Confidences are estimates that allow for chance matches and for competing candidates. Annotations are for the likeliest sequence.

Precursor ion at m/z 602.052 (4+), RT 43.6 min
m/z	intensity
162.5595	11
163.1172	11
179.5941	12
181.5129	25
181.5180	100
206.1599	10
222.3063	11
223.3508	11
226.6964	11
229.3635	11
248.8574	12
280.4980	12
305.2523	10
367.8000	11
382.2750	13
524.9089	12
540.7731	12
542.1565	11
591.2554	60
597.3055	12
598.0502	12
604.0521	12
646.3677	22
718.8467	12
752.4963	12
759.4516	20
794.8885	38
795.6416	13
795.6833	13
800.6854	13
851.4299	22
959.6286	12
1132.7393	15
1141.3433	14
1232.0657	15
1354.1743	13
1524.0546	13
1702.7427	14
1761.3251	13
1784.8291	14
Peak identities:
y5	591.26
b6	646.37
b7 +L	759.45
b16++	794.89
b17++ +L	851.43
First choice: RASLAFLGGGKDDDGQLLGPDM[Oxidation]R (confidence 60%) or anything else (confidence 40%)
Neutral mass: 2404.179 Da

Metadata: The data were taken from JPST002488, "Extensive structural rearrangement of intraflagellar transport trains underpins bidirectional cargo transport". The biological material was derived from Chlamydomonas reinhardtii. Sample conditions: strain: CC-4422 (dhc1b-3, mt+); genotype: dhc1b-3 temperature-sensitive dynein-2 heavy chain mutant; material: cilia; treatment: 34 °C for 10 hours, in situ DSSO cross-linking; medium: Tris-acetate-phosphate (TAP); extract: DSSO cross-linked peptides, size exclusion chromatography fraction; fraction: SEC C4. Digestion was done with trypsin. Analysis was carried out on Orbitrap Eclipse.